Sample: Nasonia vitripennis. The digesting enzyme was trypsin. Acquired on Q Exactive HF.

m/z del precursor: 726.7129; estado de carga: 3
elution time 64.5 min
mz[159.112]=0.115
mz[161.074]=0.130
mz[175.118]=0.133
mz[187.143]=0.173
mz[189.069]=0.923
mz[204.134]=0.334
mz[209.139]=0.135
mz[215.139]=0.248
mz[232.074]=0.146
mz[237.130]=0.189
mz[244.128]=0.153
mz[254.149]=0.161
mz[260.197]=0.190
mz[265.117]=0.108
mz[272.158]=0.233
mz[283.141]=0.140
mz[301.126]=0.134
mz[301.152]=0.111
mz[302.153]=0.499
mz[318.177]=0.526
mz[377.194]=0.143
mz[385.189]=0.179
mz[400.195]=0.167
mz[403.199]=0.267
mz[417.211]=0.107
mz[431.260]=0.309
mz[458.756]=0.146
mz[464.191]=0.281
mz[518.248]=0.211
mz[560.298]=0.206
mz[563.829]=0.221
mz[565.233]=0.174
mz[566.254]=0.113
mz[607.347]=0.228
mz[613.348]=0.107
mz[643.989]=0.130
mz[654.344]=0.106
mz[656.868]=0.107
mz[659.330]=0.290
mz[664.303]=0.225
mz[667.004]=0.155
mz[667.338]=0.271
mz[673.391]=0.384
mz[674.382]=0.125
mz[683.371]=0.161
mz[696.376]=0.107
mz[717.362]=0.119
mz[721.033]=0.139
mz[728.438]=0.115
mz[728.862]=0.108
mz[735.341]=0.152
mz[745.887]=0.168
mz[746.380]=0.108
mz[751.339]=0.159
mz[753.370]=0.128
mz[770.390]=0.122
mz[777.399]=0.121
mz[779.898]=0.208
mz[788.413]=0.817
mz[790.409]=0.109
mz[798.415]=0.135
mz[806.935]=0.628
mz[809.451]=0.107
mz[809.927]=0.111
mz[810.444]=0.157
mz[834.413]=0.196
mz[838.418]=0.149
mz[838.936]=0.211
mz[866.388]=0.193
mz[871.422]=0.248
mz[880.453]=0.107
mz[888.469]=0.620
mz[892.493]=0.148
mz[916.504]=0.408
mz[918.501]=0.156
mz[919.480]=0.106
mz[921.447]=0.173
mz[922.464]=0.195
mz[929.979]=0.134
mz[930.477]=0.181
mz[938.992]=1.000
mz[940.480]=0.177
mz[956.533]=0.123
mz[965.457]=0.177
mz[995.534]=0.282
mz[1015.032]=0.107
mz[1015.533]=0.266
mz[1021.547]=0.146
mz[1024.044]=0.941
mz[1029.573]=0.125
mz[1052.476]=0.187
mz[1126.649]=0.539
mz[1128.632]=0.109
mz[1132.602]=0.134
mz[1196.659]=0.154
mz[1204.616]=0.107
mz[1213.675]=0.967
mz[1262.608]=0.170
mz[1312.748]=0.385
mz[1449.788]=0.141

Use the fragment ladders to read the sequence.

With a charge of 3+, the precursor at m/z 726.7129 amounts to 2177.117 Da as a neutral molecule.

y ladder (C-terminus first), start = water + proton (19.018):
y2 204.134: +185.116 = a gap that may be G + K (this step gives no order)
y3 318.177: +114.043 = N
y4 431.260: +113.083 = L/I
y5 560.298: +129.038 = E
y6 673.391: +113.093 = L/I
y7 788.413: +115.022 = D
y8 916.504: +128.091 = K
y9 1029.573: +113.069 = L/I
y11 1213.675: +184.102 = a gap that may be A + L/I, or P + S (this step gives no order)
y12 1312.748: +99.073 = V
y13 1449.788: +137.040 = H
MH+ minus the last y ion: 728.34 = an unresolved gap

b series from the N-terminal end, starting value H+ (1.007):
b2 189.069: +188.062 = a gap that may be G + M, or S + T (this step gives no order)
b3 302.153: +113.084 = L/I
b4 403.199: +101.046 = T
b5 566.254: +163.055 = Y
b7 866.388: +300.134 = a gap that may be H + Y, or N + W (this step gives no order)
b8 965.457: +99.069 = V
b9 1052.476: +87.019 = S
b11 1262.608: +210.132 = a gap that may be L/I + P (this step gives no order)

From b 566.254, y 1449.788 and the neutral mass: 163.09 = Y
From b 1052.476, y 1029.573 and the neutral mass: 97.08 = P

From these steps alone: <gap 188.062>LTYYHVSPLKDLELN<gap 185.116>. Any L could be I.

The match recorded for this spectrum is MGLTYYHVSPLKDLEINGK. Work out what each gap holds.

188.062: MG, 188.062 by calculation
185.116: GK, 185.116 by calculation
The peptide's calculated mass is 2177.119 Da.

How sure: very strong
Peak assignments:
* 161.074 = a2
* 187.143 = LT-CO internal
* 189.069 = b2
* 204.134 = y2
* 215.139 = LT internal
* 244.128 = KD internal
* 254.149 = GLT-H2O internal
* 265.117 = TY internal
* 272.158 = GLT internal
* 301.152 = y3-NH3
* 302.153 = b3
* 318.177 = y3
* 385.189 = b4-H2O
* 400.195 = YHV internal
* 403.199 = b4
* 431.260 = y4
* 458.756 = y8++
* 464.191 = YYH internal
* 560.298 = y5
* 563.829 = y10++
* 566.254 = b5
* 607.347 = y11++
* 656.868 = y12++
* 673.391 = y6
* 721.033 = precursor-NH3+++
* 753.370 = b13++
* 770.390 = y7-H2O
* 788.413 = y7
* 798.415 = y14-NH3++
* 806.935 = y14++
* 809.927 = b14++
* 866.388 = b7
* 888.469 = y15++
* 916.504 = y8
* 922.464 = b16-NH3++
* 929.979 = y16-H2O++
* 930.477 = y16-NH3++
* 938.992 = y16++
* 965.457 = b8
* 995.534 = y17++
* 1015.032 = y18-H2O++
* 1015.533 = y18-NH3++
* 1024.044 = y18++
* 1029.573 = y9
* 1052.476 = b9
* 1126.649 = y10
* 1196.659 = y11-NH3
* 1213.675 = y11
* 1262.608 = b11
* 1312.748 = y12
* 1449.788 = y13